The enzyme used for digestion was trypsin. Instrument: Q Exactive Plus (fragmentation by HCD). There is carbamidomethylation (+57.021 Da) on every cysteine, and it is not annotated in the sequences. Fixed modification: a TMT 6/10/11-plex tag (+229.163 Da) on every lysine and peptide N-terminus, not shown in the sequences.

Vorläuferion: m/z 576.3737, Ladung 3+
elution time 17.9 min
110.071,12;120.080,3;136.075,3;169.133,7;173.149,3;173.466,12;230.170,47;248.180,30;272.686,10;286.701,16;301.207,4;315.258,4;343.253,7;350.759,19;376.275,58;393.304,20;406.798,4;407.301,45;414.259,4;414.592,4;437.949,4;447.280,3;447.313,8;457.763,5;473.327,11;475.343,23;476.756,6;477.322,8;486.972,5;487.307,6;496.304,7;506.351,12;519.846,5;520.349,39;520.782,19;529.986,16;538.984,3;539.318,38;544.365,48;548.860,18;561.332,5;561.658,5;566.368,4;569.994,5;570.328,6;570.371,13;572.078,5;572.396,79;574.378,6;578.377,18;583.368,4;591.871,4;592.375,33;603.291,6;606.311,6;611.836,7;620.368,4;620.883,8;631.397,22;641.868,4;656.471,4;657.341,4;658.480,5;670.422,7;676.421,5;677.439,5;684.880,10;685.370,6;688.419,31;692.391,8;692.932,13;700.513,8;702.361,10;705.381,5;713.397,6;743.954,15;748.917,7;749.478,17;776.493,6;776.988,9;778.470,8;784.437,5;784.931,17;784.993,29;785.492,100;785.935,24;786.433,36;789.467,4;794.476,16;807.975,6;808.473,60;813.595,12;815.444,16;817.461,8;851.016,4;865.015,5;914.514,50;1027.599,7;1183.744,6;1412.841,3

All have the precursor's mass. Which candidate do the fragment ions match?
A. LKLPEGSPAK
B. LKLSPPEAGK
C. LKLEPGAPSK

(A)

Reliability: 0.99
Identified fragments: y1 at 376.275 | y7 at 914.514 | y3 at 544.365 | cleaved tag at 230.170 | b3²⁺ at 407.301 | b5²⁺ at 520.349 | b7²⁺ at 592.375 | y5 at 688.419 | y4 at 631.397 | b2²⁺ at 350.759 | b6²⁺ at 548.860 | y9²⁺ at 692.932 | prec-H2O³⁺ at 570.371 | b3 at 813.595 | y3²⁺ at 272.686 | y2 at 447.313 | b2 at 700.513 | y6 at 817.461 | y8 at 1027.599 | b1 at 343.253 | b7 at 1183.744 | b9²⁺ at 676.421 | y7²⁺ at 457.763 | b7-H2O²⁺ at 583.368 | a1 at 315.258
Probably mixed in: SDGNVIHFSAPK, charge 3, m/z 577.32; its peaks: y2 at 473.327 | b4 at 603.291 | b5 at 702.361 | y5 at 778.470 | b6 at 815.444